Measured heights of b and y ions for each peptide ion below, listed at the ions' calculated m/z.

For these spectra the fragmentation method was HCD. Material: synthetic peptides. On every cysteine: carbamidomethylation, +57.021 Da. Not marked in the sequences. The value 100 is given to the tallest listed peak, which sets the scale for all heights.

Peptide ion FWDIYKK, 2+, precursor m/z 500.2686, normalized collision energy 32
147.113 (14) y1
275.208 (23) y2
334.155 (22) b2
426.734 (12) y6++
438.271 (24) y3
449.182 (22) b3
551.355 (18) y4
562.266 (3) b4
666.382 (100) y5
852.461 (46) y6

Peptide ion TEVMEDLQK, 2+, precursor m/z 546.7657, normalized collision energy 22
147.113 (5) y1
231.098 (100) b2
275.171 (2) y2
330.166 (27) b3
382.186 (1) y6++
388.255 (3) y3
431.721 (12) y7++
461.206 (3) b4
496.242 (2) y8++
503.282 (6) y4
590.249 (1) b5
632.325 (18) y5
705.276 (1) b6
763.365 (53) y6
862.434 (94) y7
946.419 (1) b8
991.477 (2) y8

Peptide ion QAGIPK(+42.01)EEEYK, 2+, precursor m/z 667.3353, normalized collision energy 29
147.113 (3) y1
200.103 (13) b2
257.124 (15) b3
310.176 (7) y2
370.208 (7) b4
439.219 (1) y3
482.735 (36) y7++
539.277 (1) y8++
568.261 (4) y4
697.304 (5) y5
867.409 (3) y6
964.462 (100) y7
1077.546 (2) y8
1134.568 (15) y9
1205.605 (2) y10

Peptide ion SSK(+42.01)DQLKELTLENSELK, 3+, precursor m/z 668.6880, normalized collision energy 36
147.113 (58) y1
175.071 (28) b2
260.197 (58) y2
345.177 (10) b3
476.271 (33) y4
588.262 (11) b5
590.314 (72) y5
701.346 (64) b6
719.357 (100) y6
829.441 (13) b7
830.444 (12) y14++
832.441 (87) y7
915.496 (13) y15++
933.489 (99) y8
958.484 (62) b8
1046.573 (36) y9
1175.615 (33) y10
1303.710 (9) y11

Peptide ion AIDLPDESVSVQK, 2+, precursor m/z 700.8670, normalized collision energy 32
147.113 (2) y1
185.128 (24) b2
275.171 (5) y2
300.155 (97) b3
374.240 (4) y3
413.239 (3) b4
461.272 (17) y4
494.751 (20) y9++
551.293 (4) y10++
560.340 (4) y5
647.372 (6) y6
776.415 (8) y7
891.442 (9) y8
988.495 (100) y9
1101.579 (7) y10
1216.606 (17) y11

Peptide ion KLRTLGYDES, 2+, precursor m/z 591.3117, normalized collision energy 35
106.050 (33) y1
235.092 (9) y2
242.186 (4) b2
306.713 (4) b5++
335.224 (8) b6++
350.119 (6) y3
398.287 (11) b3
416.756 (20) b7++
474.269 (100) b8++
499.335 (5) b4
538.790 (27) b9++
612.419 (14) b5
669.441 (20) b6
832.504 (22) b7
940.437 (11) y8
947.531 (53) b8
1053.521 (11) y9
1076.573 (6) b9

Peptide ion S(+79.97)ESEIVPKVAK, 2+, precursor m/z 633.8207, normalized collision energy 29
147.113 (17) y1
218.150 (13) y2
297.048 (10) b2
317.218 (10) y3
384.080 (5) b3
485.800 (23) y9++
513.123 (13) b4
542.366 (100) y5
626.207 (6) b5
641.434 (67) y6
754.519 (43) y7
883.561 (25) y8
970.593 (15) y9

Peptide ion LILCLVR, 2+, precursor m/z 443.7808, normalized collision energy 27
175.119 (3) y1
227.175 (23) b2
274.187 (2) y2
330.697 (8) y5++
340.259 (1) b3
387.271 (7) y3
547.302 (26) y4
660.386 (100) y5
773.470 (9) y6